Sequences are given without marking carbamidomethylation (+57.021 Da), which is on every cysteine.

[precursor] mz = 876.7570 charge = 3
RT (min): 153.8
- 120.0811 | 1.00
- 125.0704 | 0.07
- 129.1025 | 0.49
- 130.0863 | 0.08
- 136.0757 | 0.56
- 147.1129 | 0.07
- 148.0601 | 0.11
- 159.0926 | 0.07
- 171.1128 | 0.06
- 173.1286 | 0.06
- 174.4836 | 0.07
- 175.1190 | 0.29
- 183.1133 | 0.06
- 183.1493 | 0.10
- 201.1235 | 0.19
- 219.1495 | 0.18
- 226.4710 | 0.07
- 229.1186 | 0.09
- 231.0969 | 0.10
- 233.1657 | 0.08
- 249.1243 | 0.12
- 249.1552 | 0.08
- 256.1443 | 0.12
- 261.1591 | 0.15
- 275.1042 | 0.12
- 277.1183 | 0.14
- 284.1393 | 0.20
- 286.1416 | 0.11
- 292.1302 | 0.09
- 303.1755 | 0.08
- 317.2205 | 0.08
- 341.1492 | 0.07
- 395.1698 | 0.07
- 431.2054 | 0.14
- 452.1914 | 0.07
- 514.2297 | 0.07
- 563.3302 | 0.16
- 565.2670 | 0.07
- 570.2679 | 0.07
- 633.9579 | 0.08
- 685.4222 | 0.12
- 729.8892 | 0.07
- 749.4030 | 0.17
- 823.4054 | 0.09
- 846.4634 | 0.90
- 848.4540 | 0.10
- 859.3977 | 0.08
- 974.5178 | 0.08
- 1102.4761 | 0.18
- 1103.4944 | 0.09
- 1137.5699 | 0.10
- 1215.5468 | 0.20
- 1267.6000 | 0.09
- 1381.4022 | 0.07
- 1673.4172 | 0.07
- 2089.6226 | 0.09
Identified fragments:
y1 +R 175.1190
y2 +Q 303.1755
y4 +FI 563.3302
y5 +W 749.4030
y6 +P 846.4634
y7 +Q 974.5178
y8 +Y 1137.5699
b8 859.3977
b10 +EN 1102.4761
b11 +I 1215.5468
a2 219.1495
int(TE) 231.0969
int(IF-CO) 233.1657
int(FE-CO) 249.1243
int(PW-CO) 256.1443
int(IF) 261.1591
int(FE) 277.1183
int(PW) 284.1393
int(YQ) 292.1302
int(PWF) 431.2054
F immonium 120.0811
Y immonium 136.0757
W immonium 159.0926
Sequence: VFSSTEHAENIFEYQPWFIQR
Reliability: high
Alternatives: none
Precursor mass error: +1.8 ppm | Bonds covered: 10 of 20 | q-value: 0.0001 | Protein: Ribosome maturation factor RimM (rimM, B4EUW5) | Species: Proteus mirabilis | Residues whose order the peaks leave open: V1-A8, E9-N10, F12-E13, F18-I19

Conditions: The study's record names Candida albicans and Proteus mirabilis HI4320. Experimental condition: strain: HI4320; medium: KBM cell culture medium; treatment: none (unconditioned medium); time: 5 h. Proteolytic enzyme: trypsin. Instrument = Q Exactive HF.